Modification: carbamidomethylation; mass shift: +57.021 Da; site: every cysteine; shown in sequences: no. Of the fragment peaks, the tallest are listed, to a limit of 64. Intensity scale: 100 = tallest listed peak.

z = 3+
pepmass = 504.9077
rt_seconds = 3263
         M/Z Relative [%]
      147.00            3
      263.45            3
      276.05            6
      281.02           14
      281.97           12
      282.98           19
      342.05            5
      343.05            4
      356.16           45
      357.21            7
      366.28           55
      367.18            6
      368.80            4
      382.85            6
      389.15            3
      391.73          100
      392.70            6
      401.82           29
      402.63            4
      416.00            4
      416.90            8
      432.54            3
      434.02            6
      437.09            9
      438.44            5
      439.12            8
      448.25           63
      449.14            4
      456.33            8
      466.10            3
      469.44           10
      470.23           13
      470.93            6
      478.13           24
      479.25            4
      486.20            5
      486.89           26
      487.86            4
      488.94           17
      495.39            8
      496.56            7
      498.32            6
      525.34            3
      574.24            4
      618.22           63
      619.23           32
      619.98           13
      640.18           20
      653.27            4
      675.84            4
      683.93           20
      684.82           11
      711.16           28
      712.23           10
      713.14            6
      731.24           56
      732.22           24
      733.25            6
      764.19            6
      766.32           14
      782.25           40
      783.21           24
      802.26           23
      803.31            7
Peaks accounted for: 147.00 = y1+, 276.05 = y2+, 389.15 = y3+, 618.22 = y5+, 731.24 = y6+, 366.28 = y6++, 802.26 = y7+, 401.82 = y7++, 437.09 = y8++, 640.18 = b5+, 711.16 = b6+, 356.16 = b6++, 782.25 = b7+, 391.73 = b7++, 448.25 = b8++, 683.93 = b12++, 764.19 = b7-H2O+, 712.23 = b6+ iso1, 732.22 = y6+ iso1, 783.21 = b7+ iso1, 803.31 = y7+ iso1
Putative IDs:
* HNICDAAIDNLEK [99%]
PTMs: only the fixed ones | Elemental formula: C62H101N19O23S | Residues whose order the peaks leave open: H1-D5, D9-N10

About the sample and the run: Source organism: Pieris rapae rapae. Sample conditions: health: wild-caught adult male. For digestion, trypsin was used. Data were collected with CID fragmentation on Orbitrap Fusion Lumos. Low-resolution MS/MS; allow 0.5 m/z on fragment masses.